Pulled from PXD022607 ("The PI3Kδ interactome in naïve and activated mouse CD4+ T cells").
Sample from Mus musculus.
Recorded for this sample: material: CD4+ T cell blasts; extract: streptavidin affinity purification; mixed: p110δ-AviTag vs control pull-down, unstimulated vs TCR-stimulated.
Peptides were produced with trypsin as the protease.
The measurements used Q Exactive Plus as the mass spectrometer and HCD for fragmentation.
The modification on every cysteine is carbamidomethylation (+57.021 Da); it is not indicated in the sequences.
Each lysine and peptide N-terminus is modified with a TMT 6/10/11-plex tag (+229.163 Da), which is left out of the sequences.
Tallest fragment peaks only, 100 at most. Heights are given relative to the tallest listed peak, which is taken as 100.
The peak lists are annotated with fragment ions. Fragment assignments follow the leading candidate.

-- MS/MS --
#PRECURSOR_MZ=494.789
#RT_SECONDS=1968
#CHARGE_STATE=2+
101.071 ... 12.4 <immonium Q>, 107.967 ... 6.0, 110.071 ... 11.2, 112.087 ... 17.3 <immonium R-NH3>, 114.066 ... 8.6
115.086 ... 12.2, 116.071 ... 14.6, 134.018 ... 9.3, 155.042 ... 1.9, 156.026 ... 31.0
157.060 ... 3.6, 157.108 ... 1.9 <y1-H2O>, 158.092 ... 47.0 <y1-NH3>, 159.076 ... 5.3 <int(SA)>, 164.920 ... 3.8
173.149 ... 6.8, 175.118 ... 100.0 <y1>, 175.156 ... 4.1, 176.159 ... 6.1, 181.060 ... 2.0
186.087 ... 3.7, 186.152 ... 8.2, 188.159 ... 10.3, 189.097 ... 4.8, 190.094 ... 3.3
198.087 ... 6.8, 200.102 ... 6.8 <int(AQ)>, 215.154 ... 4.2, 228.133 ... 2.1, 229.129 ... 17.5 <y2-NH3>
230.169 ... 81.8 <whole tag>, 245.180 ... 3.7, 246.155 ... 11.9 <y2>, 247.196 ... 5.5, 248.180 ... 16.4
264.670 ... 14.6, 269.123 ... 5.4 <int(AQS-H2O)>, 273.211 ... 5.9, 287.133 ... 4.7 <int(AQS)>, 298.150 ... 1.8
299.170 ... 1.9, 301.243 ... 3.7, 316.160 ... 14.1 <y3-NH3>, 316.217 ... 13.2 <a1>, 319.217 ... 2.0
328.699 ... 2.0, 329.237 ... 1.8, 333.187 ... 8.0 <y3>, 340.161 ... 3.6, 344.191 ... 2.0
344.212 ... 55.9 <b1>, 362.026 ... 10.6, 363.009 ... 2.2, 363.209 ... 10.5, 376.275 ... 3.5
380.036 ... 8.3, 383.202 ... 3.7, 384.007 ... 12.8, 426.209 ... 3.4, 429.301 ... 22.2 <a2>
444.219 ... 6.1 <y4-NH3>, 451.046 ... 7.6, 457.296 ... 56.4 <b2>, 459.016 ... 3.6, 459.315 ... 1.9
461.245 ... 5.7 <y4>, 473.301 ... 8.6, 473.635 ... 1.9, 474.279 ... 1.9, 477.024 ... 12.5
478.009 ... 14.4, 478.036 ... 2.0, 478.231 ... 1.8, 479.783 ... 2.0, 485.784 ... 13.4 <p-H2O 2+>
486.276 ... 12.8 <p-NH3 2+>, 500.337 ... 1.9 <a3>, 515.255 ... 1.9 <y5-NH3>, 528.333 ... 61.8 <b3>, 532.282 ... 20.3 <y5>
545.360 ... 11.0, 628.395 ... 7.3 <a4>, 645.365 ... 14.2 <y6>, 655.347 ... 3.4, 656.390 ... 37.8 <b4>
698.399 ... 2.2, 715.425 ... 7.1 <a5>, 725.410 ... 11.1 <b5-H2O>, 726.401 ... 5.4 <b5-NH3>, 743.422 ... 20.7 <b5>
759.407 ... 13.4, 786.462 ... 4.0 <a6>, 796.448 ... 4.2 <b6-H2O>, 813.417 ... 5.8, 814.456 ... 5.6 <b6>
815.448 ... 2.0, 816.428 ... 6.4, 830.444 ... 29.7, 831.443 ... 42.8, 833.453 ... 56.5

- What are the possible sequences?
  1. NIAQSAR (99%)

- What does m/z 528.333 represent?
  Ion b3 is the peak at m/z 528.333: the first 3 residues (NIA), charge 1+.